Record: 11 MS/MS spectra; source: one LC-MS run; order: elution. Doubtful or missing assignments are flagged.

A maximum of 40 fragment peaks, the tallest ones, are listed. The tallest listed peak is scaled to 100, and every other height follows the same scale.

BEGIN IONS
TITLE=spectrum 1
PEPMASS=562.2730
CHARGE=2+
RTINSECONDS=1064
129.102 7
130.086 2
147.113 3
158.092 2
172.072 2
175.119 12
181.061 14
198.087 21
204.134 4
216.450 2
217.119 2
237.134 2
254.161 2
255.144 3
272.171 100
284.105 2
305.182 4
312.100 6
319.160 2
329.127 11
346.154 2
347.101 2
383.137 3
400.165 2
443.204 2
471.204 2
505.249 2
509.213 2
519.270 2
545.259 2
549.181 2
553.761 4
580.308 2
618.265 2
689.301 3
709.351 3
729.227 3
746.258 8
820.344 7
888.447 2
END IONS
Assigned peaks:
  147.113 y1
  204.134 y2
  305.182 y3
  580.308 y5
  709.351 y6
  505.249 y9++
  172.072 b2
  346.154 b6++
  129.102 y1-H2O
  130.086 y1-NH3
  553.761 p-NH3++
Call: NGDKEFQTGK [90%]
Elemental formula: C47H74N14O18
Monoisotopic mass: 1122.5306 Da
Precursor error: +0.8 ppm
Cleavages seen: 8 of 9
Order not fixed by the main ion series: D3-K4

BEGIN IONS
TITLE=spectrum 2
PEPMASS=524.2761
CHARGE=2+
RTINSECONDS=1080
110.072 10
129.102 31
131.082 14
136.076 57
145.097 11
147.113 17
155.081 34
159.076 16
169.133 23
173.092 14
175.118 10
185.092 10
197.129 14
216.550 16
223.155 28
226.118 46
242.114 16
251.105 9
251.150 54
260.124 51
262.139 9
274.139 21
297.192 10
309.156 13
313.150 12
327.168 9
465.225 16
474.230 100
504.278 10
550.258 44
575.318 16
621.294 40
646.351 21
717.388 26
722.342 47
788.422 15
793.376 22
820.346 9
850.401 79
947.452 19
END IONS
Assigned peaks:
  147.113 y1
  504.278 y5
  575.318 y6
  646.351 y7
  717.388 y8
  788.422 y9
  159.076 b2
  260.124 b3
  129.102 y1-H2O
  242.114 b3-H2O
  313.150 b4-H2O
  131.082 a2
Call: SATAAAAATGQK [99%]
Elemental formula: C42H74N14O17
Monoisotopic mass: 1046.5356 Da
Precursor error: +1.9 ppm
Cleavages seen: 7 of 11
Order not fixed by the main ion series: S1-A2, A8-Q11

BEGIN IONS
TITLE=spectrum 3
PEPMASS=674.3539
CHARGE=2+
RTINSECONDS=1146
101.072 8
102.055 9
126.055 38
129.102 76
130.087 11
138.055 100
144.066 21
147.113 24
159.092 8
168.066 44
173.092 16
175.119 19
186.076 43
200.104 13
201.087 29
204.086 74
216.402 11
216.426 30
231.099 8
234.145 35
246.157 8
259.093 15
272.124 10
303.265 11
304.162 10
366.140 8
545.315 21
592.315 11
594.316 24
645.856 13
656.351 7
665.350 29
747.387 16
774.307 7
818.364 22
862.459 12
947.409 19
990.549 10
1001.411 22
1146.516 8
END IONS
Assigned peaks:
  147.113 y1
  234.145 y2
  862.459 y7
  990.549 y8
  545.315 y9++
  259.093 b2
  129.102 y1-H2O
  130.087 y1-NH3
  102.055 a1
  231.099 a2
  665.350 p-H2O++
Call: EEVKKEELESK [99%]
Elemental formula: C57H98N14O23
Monoisotopic mass: 1346.6929 Da
Precursor error: +0.2 ppm
Cleavages seen: 5 of 10
Order not fixed by the main ion series: K5-E9

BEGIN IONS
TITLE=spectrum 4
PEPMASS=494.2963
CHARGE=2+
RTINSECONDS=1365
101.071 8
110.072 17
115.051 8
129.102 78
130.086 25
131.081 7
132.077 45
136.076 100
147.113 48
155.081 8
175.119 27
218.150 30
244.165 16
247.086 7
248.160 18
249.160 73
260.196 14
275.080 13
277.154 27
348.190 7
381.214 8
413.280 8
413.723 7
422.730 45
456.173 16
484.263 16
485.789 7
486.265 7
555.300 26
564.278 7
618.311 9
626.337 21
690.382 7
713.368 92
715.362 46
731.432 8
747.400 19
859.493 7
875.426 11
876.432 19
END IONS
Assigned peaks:
  147.113 y1
  248.160 y2
  731.432 y6
  859.493 y7
  129.102 y1-H2O
  130.086 y1-NH3
  485.789 p-NH3++
  101.071 immonium Q
Call: KQQEILTK [90%]
Elemental formula: C43H78N12O14
Monoisotopic mass: 986.5760 Da
Precursor error: +2.0 ppm
Cleavages seen: 4 of 7
Order not fixed by the main ion series: Q3-L6
Likely co-fragmented peptide: LYSAAATHR (2+, m/z 495.26): y1 175.119, b2 277.154, y4 484.263, y5 555.300, y6 626.337, y7 713.368, y8 876.432

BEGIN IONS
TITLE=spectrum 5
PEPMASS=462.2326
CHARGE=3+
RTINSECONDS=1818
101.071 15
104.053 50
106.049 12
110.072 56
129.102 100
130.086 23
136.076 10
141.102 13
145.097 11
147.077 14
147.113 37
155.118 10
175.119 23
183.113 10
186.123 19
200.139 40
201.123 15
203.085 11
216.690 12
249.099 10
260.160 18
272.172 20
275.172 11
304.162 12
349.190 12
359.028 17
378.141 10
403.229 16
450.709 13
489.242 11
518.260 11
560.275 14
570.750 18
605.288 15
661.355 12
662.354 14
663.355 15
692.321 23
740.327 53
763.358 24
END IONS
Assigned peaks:
  175.119 y1
  489.242 y5
  560.275 y6
  145.097 a2
  101.071 immonium Q
Call: TAPGPATTQAGDAAR [60%]; other [40%]
Likely co-fragmented peptide: NIEEHASSDVER (3+, m/z 462.55): y2 304.162, y3 403.229, y4 518.260, y5 605.288, y6 692.321, y7 763.358

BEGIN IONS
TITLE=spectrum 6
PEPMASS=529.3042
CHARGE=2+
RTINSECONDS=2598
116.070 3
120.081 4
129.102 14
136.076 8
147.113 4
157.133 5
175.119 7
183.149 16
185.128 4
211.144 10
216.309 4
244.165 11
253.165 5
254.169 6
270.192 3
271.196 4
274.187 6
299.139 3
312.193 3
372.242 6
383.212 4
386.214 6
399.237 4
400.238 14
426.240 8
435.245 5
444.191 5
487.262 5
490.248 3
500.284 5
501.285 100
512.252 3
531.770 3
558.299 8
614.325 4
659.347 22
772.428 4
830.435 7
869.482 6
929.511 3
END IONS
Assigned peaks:
  175.119 y1
  830.435 y7
  929.511 y8
  399.237 b4
  270.192 y2-H2O
  211.144 b2-NH3
Call: KVNGEIEIR [90%]
Elemental formula: C45H80N14O15
Monoisotopic mass: 1056.5928 Da
Precursor error: +1.0 ppm
Cleavages seen: 4 of 8
Order not fixed by the main ion series: N3-G4, E5-I8

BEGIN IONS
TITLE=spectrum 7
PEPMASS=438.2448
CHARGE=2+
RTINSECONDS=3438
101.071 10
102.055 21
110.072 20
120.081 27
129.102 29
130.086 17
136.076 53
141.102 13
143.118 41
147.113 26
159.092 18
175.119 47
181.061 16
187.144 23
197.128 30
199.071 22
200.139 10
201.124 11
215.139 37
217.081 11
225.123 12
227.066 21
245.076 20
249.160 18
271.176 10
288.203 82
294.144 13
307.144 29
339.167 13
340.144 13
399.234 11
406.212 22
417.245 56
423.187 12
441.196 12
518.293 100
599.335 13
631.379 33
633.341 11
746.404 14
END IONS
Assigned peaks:
  147.113 y1
  599.335 y5
  129.102 y1-H2O
  130.086 y1-NH3
  249.160 a2
  110.072 immonium H
  136.076 immonium Y
Call: YLMAHLK [90%]
Elemental formula: C41H66N10O9S
Monoisotopic mass: 874.4735 Da
Precursor error: +1.8 ppm
Cleavages seen: 2 of 6
Order not fixed by the main ion series: Y1-L2, M3-L6

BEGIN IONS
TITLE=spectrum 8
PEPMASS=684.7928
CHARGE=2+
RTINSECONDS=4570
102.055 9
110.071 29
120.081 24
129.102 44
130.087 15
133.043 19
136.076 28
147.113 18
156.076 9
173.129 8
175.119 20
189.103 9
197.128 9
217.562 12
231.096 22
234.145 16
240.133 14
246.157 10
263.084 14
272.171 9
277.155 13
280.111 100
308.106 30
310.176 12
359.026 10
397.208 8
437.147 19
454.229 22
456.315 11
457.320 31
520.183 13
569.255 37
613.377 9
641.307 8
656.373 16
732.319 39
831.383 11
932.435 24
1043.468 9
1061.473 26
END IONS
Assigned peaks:
  147.113 y1
  234.145 y2
  397.208 y3
  454.229 y4
  569.255 y5
  732.319 y6
  831.383 y7
  932.435 y8
  1061.473 y9
  308.106 b2
  437.147 b3
  129.102 y1-H2O
  130.087 y1-NH3
  1043.468 y9-H2O
  520.183 b4-H2O
  133.043 a1
  280.111 a2
  231.096 internal ET
  102.055 immonium E
  120.081 immonium F
  136.076 immonium Y
Call: C[+57.0215]FETVYDGYSK [99%]
Elemental formula: C61H85N13O21S
Monoisotopic mass: 1367.5704 Da
Precursor error: +0.5 ppm
Cleavages seen: 9 of 10
Order not fixed by the main ion series: C1-F2

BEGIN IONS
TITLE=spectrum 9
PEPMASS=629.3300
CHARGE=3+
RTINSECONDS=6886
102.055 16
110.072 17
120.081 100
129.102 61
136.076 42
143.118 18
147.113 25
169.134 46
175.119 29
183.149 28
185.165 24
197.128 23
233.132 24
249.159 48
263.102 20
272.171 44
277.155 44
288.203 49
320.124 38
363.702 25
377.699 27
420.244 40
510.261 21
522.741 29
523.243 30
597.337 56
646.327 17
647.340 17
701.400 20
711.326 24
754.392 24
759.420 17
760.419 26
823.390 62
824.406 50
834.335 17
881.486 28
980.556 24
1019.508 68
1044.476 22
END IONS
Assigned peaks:
  147.113 y1
  823.390 y7
  1019.508 y9
  510.261 y9++
  754.392 b6
  377.699 b6++
  129.102 y1-H2O
  102.055 immonium E
  110.072 immonium H
Call: LKDHM[+15.9949]LIPVSMSELEK [90%]
Elemental formula: C82H140N20O26S2
Monoisotopic mass: 1884.9689 Da
Precursor error: -0.4 ppm
Cleavages seen: 4 of 15
Order not fixed by the main ion series: L1-L6, P8-V9, S10-E15

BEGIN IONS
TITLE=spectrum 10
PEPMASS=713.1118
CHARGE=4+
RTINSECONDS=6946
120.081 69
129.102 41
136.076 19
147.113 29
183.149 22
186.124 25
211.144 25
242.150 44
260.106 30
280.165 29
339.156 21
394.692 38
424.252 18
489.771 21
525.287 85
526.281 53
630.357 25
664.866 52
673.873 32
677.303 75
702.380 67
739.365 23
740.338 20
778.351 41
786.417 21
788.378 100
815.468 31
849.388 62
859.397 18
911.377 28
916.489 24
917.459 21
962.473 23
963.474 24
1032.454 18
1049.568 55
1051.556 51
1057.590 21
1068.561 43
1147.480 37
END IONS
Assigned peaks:
  147.113 y1
  788.378 y8
  394.692 y8++
  1032.454 y10
  1147.480 y11
  424.252 b8++
  489.771 b9++
  1049.568 b10
  525.287 b10++
  630.357 b12++
  673.873 b13++
  739.365 b22+++
  129.102 y1-H2O
  664.866 b13-H2O++
  786.417 b16-H2O++
  260.106 internal GMA
Call: RLGQHVVGMAPLSVGSLDDEPGGEAETK [90%]
Elemental formula: C120H197N35O43S
Monoisotopic mass: 2848.4025 Da
Precursor error: +5.5 ppm
Cleavages seen: 10 of 27
Order not fixed by the main ion series: R1-G8, P11-L12, V14-L17, D19-E20, P21-G22, G23-T27

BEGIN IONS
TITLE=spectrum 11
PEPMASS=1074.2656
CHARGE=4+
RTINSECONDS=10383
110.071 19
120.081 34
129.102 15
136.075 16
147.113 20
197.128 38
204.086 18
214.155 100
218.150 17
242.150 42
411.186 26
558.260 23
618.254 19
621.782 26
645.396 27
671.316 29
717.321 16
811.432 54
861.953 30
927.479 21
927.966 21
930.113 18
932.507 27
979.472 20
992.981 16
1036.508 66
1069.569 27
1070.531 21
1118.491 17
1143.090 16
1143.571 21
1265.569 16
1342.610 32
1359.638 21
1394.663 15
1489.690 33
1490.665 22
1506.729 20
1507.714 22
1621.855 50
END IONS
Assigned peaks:
  147.113 y1
  218.150 y2
  645.396 y6
  932.507 y9
  1069.569 y10
  1621.855 y15
  811.432 y15++
  861.953 y16++
  927.479 y17++
  992.981 y18++
  1036.508 y19++
  1394.663 y26++
  930.113 y26+++
  242.150 b2
  1359.638 b13
  1506.729 b14
  129.102 y1-H2O
  411.186 b4-NH3
  558.260 b5-NH3
  621.782 b12-H2O++
  1342.610 b13-NH3
  671.316 b13-H2O++
  1489.690 b14-NH3
  1490.665 b28-NH3++
  214.155 a2
  618.254 internal PTSSMN
  110.071 immonium H
  120.081 immonium F
Call: QIADFMASTSHAVFPTSSMNVSMMTPINDLHTADSLNLAK [90%]
Elemental formula: C184H293N49O61S4
Monoisotopic mass: 4293.0214 Da
Precursor error: +2.8 ppm
Cleavages seen: 13 of 39
Order not fixed by the main ion series: Q1-I2, A3-V13, P15-V21, P26-L30, T32-D34, S35-L38

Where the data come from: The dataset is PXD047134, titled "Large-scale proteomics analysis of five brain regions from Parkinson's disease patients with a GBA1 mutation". Sample from Homo sapiens. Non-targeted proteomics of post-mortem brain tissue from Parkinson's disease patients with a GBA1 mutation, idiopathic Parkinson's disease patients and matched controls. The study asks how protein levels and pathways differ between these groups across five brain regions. Conditions of this sample: material: brain tissue; clinical group: idiopathic Parkinson's disease. Peptides were produced with trypsin as the protease. Acquisition: HCD on Q Exactive HF.